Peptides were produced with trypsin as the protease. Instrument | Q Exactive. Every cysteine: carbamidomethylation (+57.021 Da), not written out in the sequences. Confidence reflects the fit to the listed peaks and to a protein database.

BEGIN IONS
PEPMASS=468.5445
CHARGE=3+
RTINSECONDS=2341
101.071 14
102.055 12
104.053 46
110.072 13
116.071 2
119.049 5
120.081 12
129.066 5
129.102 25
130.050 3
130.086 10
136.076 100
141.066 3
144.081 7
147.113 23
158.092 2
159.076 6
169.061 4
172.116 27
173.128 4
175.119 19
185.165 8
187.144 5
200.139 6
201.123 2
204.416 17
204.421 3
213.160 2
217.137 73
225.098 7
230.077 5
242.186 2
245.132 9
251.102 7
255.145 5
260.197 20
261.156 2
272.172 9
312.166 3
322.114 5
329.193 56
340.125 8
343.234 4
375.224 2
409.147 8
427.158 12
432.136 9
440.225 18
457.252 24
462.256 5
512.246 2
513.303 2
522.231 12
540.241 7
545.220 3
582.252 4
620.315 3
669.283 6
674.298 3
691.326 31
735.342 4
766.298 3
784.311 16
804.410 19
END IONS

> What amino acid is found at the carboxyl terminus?
Arginine, symbol R.

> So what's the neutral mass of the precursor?
By the relation M = (m/z − 1.00728) × 3, M is 1402.612 Da.

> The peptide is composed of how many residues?
Length: 12 residues.

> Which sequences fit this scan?
DSHSIEDYQGPR
Confidence: secure

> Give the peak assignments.
imm Y	136.076
y_3+	329.193
y_4+	457.252
y_1+	175.119
y_4-NH3+	440.225
b_7+	784.311
imm Q	101.071
imm H	110.072
imm E	102.055
b_4+	427.158
b_5-H2O+	522.231
y_2+	272.172
b_4-H2O+	409.147
b_3+	340.125
int SH	225.098
b_5+	540.241
b_6+	669.283
y_2-NH3+	255.145
b_3-H2O+	322.114
y_6+	735.342
int SI-CO	173.128
b_7-H2O+	766.298
y_3-NH3+	312.166
y_5+	620.315
a_5+	512.246
int SI	201.123
y_1-NH3+	158.092

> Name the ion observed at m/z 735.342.
m/z 735.342 corresponds to y_6+, i.e. the last 6 residues (DYQGPR), charge 1+.

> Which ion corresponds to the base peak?
The signal at m/z 136.076 corresponds to imm Y, namely the immonium ion of tyrosine.

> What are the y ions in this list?
y1, y2, y3, y4, y5 and y6.